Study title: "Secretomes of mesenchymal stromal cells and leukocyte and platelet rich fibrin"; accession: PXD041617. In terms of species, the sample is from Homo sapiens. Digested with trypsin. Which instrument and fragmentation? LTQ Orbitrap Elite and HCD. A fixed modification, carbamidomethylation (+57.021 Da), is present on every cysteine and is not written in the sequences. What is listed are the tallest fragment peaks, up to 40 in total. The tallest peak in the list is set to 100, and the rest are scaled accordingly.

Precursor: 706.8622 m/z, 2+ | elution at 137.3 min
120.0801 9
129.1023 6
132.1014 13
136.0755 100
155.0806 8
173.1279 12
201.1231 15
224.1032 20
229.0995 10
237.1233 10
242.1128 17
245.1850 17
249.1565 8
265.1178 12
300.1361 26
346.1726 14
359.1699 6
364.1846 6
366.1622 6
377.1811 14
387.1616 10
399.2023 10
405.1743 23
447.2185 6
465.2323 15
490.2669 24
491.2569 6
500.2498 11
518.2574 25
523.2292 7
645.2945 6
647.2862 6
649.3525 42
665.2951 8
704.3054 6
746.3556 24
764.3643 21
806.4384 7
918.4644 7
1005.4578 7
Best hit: VTYTPMAPGSYLI
Match confidence: 99%
Elemental formula: C66H101N13O19S
Calculated mass: 1411.7057 Da
Intensity explained: 75%
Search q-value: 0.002
Protein: Filamin-A (FLNA, P21333)
Location: 2485-2497
Precursor neutral mass: 1411.710 Da
Interpreted peaks:
132.10: y1
136.08: imm. Y
155.08: int PG
173.13: a2
201.12: b2
224.10: int PGS-H2O
229.10: int PM
237.12: int TY-CO
242.11: int PGS
245.19: y2
265.12: int TY
300.14: int PMA
346.17: b3-H2O
364.18: b3
366.16: int TYT
405.17: int PGSY
447.22: b4-H2O
465.23: b4
518.26: int PGSYL
649.35: y6
746.36: b7-H2O
764.36: b7
1005.46: b10